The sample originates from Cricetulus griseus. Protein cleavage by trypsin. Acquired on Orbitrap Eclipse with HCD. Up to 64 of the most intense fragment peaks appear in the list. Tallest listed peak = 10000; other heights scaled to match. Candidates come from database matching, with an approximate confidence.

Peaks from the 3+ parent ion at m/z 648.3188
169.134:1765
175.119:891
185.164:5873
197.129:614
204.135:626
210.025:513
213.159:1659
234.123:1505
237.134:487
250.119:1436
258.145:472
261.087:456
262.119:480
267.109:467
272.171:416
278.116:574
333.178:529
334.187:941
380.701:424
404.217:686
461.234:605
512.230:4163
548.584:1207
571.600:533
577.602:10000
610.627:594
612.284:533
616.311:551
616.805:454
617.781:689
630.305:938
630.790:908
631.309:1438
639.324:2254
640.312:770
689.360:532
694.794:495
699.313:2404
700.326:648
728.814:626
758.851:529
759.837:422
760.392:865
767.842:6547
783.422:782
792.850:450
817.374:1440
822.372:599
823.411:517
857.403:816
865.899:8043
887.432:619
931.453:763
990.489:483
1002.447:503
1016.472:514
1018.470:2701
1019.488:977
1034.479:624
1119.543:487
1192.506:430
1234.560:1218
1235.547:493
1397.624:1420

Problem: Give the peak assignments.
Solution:
| m/z | ion |
|---|---|
| 404.217 | y3 +EQK |
| 689.360 | y5 +ER |
| 760.392 | y6 +A |
| 380.701 | y6(2+) |
| 990.489 | y8 +TE |
| 1119.543 | y9 +E |
| 1234.560 | y10 +D |
| 617.781 | y10(2+) |
| 1397.624 | y11 +Y |
| 699.313 | y11(2+) |
| 767.842 | y12(2+) +H |
| 817.374 | y13(2+) +V |
| 865.899 | y14(2+) +P |
| 577.602 | y14(3+) |
| 610.627 | y15(3+) +V |
| 213.159 | b2 +LV |
| 258.145 | y2-17 |
| 758.851 | y12-18(2+) |
| 857.403 | y14-17(2+) |
| 185.164 | a2 |
| 169.134 | internal VP-28 |
| 197.129 | internal VP |
| 237.134 | internal VH |
| 334.187 | internal PVH |

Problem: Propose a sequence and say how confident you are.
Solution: LVPVHYDETEAEREQK (high)